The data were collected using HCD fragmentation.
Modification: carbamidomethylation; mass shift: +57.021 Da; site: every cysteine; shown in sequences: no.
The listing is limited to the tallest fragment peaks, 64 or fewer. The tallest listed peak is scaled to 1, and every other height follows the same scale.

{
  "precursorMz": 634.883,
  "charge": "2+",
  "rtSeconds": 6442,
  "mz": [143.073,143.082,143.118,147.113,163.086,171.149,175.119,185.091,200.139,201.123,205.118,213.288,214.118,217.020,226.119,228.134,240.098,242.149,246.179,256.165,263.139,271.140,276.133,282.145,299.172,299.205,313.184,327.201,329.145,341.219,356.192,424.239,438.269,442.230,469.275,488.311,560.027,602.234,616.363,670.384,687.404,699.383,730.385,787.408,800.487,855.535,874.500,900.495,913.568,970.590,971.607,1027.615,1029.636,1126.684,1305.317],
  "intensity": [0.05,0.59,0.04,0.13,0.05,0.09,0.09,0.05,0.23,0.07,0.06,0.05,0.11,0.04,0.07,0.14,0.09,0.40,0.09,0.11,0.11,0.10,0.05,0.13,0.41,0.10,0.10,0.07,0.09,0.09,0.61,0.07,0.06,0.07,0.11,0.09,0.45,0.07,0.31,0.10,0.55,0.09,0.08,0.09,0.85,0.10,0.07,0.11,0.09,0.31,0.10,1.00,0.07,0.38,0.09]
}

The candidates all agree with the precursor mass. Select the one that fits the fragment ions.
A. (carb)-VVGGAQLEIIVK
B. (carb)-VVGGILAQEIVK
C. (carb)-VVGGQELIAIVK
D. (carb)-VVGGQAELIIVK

Answer: B
Matched ions (b and y): 10 for A, 15 for B, 10 for C and 10 for D.

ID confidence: secure, 99%
Fragment ions:
  1027.615 y10
  800.487 y7
  356.192 b4
  143.082 b1
  687.404 y6
  299.172 b3
  242.149 b2
  1126.684 y11
  616.363 y5
  970.590 y9
  228.134 int(GGI)
  147.113 y1
  469.275 b5
  214.118 int(VGG)
  313.184 int(LAQ)
  670.384 y6-NH3
  246.179 y2
  488.311 y4
  341.219 int(GGIL)
  913.568 y8
  329.145 int(AQE)
  327.201 int(VGGI)
  442.230 int(LAQE)